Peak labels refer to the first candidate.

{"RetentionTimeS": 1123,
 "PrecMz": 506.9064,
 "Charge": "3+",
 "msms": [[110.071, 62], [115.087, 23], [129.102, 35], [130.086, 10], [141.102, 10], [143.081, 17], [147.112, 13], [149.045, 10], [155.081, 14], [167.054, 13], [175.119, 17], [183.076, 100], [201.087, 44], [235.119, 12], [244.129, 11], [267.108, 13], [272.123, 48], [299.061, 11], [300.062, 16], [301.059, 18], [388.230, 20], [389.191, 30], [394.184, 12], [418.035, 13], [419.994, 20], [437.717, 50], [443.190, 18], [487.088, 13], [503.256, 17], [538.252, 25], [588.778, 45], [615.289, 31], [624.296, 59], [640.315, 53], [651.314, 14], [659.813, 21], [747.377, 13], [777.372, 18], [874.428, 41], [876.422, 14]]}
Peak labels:
m/z 175.12: y1
m/z 388.23: y3
m/z 503.26: y4
m/z 640.32: y5
m/z 777.37: y6
m/z 389.19: y6^2
m/z 874.43: y7
m/z 437.72: y7^2
m/z 538.25: y9^2
m/z 588.78: y10^2
m/z 624.30: y11^2
m/z 659.81: y12^2
m/z 201.09: b2
m/z 272.12: b3
m/z 615.29: y11-18^2
m/z 183.08: b2-18
m/z 244.13: a3
m/z 115.09: internal-AA-28
m/z 143.08: internal-AA
m/z 235.12: internal-PH
m/z 110.07: imm. H
Assignment: (+42.01)-SAAATSNPHHDNVR
Confidence: 99%
Also possible: none close
Mods: acetylation on the N-terminus; Chemical formula: C61H95N23O23; Calculated mass: 1517.6971 Da; Precursor error: +0.2 ppm; From protein: Mitochondrial fission factor (MFF, Q9GZY8); Residues the ladder does not order: S1-A2, S6-N7, N12-V13

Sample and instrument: The material is from Homo sapiens. Sample conditions: material: ejaculated spermatozoa. Fragmentation technique: HCD.